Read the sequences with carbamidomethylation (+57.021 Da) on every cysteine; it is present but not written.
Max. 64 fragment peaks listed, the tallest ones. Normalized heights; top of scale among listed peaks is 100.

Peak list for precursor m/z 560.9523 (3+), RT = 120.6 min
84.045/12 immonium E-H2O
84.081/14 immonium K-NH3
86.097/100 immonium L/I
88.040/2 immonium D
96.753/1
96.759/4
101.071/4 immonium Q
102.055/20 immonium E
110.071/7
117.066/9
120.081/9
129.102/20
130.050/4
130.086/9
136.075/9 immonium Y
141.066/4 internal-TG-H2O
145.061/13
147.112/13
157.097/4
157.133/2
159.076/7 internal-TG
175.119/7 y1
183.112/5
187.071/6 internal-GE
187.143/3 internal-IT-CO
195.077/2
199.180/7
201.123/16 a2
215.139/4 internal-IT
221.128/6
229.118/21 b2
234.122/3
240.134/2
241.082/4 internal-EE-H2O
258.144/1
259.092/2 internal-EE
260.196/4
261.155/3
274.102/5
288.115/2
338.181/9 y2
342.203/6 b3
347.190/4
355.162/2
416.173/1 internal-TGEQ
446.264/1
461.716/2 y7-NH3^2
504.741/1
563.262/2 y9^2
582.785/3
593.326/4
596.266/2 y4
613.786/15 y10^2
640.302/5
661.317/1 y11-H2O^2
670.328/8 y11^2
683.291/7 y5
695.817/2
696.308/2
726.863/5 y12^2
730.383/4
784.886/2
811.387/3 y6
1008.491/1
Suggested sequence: IDLITGEQKSEEYR
Reliability: near certain, 99%
Modifications: none | Elemental formula: C72H117N19O27 | Theoretical neutral mass: 1679.8366 Da | Precursor error: -0.9 ppm | Share of listed intensity explained: 64% | Cleavages seen: 9 of 13 | Protein: Glutathione transferase (TRIADDRAFT_64171, B3S556) | Location: 34-47 | Precursor neutral mass: 1679.835 Da | Residues whose order the peaks leave open: I1-D2, G6-Q8
Another precursor seems to contribute: SGEEDGVDYHFVAEK (3+), giving b2 145.061, y1 147.112, b3 274.102, y3 347.190, y5 593.326, y6 730.383

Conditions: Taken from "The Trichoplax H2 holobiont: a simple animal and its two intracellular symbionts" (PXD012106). Sample from Trichoplax sp. H2. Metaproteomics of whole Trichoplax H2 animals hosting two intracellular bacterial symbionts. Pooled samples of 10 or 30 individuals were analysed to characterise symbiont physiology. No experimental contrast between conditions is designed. The sample: material: whole animals. Digestion was done with trypsin. Setup: Q Exactive, HCD.